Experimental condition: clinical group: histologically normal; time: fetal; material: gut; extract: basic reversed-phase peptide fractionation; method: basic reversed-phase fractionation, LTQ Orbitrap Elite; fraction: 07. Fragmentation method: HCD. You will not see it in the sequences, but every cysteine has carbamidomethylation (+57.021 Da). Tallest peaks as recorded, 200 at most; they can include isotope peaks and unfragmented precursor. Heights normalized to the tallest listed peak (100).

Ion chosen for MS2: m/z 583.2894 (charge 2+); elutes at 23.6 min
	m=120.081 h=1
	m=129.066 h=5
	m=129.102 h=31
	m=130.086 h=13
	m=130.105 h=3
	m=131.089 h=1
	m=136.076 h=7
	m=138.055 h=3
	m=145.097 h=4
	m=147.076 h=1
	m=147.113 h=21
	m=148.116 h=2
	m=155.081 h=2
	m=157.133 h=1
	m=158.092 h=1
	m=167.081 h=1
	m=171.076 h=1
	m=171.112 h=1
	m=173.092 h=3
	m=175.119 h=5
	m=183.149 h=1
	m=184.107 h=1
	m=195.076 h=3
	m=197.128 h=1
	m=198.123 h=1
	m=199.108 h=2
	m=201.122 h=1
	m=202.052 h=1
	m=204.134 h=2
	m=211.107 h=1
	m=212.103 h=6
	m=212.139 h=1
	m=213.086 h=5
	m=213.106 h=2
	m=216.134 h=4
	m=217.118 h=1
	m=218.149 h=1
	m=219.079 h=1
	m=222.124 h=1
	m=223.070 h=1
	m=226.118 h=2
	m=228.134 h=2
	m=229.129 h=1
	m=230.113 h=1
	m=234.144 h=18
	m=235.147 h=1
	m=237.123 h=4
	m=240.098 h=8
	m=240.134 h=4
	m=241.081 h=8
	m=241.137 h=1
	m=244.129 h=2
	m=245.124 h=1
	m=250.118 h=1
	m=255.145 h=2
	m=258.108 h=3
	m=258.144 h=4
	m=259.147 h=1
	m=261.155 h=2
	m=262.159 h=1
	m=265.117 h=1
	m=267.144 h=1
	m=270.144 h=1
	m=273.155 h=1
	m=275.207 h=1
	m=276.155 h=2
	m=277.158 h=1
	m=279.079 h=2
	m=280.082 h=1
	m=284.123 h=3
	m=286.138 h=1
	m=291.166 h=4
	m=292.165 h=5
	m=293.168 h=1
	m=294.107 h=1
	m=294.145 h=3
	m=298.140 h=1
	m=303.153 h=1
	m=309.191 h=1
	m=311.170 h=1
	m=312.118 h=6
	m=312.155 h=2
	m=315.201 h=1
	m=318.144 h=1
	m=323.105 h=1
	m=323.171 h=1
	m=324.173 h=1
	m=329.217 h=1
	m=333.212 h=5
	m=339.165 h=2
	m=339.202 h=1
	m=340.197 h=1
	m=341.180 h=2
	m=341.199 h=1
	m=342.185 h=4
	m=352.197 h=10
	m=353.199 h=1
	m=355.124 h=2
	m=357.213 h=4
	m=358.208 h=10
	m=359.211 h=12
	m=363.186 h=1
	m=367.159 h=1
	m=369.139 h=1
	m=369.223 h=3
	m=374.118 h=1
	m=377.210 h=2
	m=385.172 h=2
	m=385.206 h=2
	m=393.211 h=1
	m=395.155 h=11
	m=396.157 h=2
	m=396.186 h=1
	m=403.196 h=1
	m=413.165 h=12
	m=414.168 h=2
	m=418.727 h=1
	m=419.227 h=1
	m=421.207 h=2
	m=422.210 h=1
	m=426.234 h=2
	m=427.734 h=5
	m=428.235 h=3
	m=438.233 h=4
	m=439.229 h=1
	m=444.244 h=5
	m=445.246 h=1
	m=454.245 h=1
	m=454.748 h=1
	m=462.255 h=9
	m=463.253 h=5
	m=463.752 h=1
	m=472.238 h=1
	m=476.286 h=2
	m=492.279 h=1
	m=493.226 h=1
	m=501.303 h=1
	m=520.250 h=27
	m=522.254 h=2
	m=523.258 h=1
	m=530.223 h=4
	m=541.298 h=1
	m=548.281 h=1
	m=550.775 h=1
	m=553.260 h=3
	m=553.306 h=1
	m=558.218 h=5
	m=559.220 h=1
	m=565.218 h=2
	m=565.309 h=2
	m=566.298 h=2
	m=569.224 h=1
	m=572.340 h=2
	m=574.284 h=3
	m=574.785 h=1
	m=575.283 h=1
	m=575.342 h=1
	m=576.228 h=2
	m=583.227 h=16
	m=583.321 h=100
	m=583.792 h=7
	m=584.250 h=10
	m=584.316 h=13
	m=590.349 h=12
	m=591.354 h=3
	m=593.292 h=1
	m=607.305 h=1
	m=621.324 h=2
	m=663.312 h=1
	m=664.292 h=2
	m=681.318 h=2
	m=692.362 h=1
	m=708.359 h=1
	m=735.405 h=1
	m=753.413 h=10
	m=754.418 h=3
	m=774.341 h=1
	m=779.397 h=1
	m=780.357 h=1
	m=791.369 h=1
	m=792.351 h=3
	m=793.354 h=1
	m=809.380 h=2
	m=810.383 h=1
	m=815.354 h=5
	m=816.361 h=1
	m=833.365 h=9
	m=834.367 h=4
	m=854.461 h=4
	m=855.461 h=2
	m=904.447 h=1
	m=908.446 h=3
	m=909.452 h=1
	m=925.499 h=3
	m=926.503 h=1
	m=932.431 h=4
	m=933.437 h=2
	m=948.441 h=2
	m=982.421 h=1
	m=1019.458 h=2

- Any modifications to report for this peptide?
  Reportable modification: yes; cyclisation to pyroglutamate on the N-terminus.

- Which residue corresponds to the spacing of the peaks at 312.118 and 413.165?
  Delta = 101.047; match: threonine (T) (residue mass 101.048).

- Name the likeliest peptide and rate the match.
  [Gln->pyro-Glu]-QEATYKEVSK
Match confidence: 0.99

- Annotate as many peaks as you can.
  129.102 = y1-H2O, 130.086 = y1-NH3, 130.105 = y1-H2O iso1, 131.089 = y1-NH3 iso1, 136.076 = Imm-Y, 145.097 = internal AT-CO, 147.113 = y1, 148.116 = y1 iso1, 155.081 = internal AT-H2O, 173.092 = internal AT, 213.086 = a2, 216.134 = y2-H2O, 217.118 = y2-NH3, 223.070 = b2-H2O, 234.144 = y2, 235.147 = y2 iso1, 237.123 = internal TY-CO, 240.134 = internal KE-H2O, 241.081 = b2, 241.137 = internal KE-H2O iso1, 258.144 = internal KE, 259.147 = internal KE iso1, 265.117 = internal TY, 284.123 = a3, 292.165 = internal YK, 293.168 = internal YK iso1, 294.107 = b3-H2O, 312.118 = b3, 315.201 = y3-H2O, 333.212 = y3, 339.202 = internal KEV-H2O, 357.213 = internal KEV, 377.210 = y6 2+, 385.172 = a4, 393.211 = internal TYK, 395.155 = b4-H2O, 396.157 = b4-H2O iso1, 403.196 = internal YKE-H2O, 413.165 = b4, 414.168 = b4 iso1, 418.727 = y7-H2O 2+, 419.227 = y7-H2O 2+ iso1, 421.207 = internal YKE, 422.210 = internal YKE iso1, 427.734 = y7 2+, 428.235 = y7 2+ iso1, 444.244 = y4-H2O, 445.246 = y4-H2O iso1, 454.245 = y8-H2O 2+, 454.748 = y8-H2O 2+ iso1, 462.255 = y4, 522.254 = internal TYKE, 523.258 = internal TYKE iso1, 558.218 = b5-H2O, 559.220 = b5-H2O iso1, 572.340 = y5-H2O, 574.284 = parent-H2O 2+, 574.785 = parent-H2O 2+ iso1, 575.283 = parent-H2O 2+ iso2, 576.228 = b5, 590.349 = y5, 591.354 = y5 iso1, 735.405 = y6-H2O, 753.413 = y6, 754.418 = y6 iso1, 815.354 = b7-H2O, 816.361 = b7-H2O iso1, 833.365 = b7, 834.367 = b7 iso1, 854.461 = y7, 855.461 = y7 iso1, 925.499 = y8, 926.503 = y8 iso1, 932.431 = b8, 933.437 = b8 iso1, 1019.458 = b9

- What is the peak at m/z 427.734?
  The m/z 427.734 peak is y7 2+, meaning the last 7 residues (TYKEVSK), charge 2+.

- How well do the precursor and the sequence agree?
  The expected m/z is 583.2904, making the error -1.7 ppm.

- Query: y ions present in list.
  y1, y2, y3, y4, y5, y6, y7 and y8.

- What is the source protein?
  Alpha-fetoprotein (AFP, P02771), residues 56 to 65.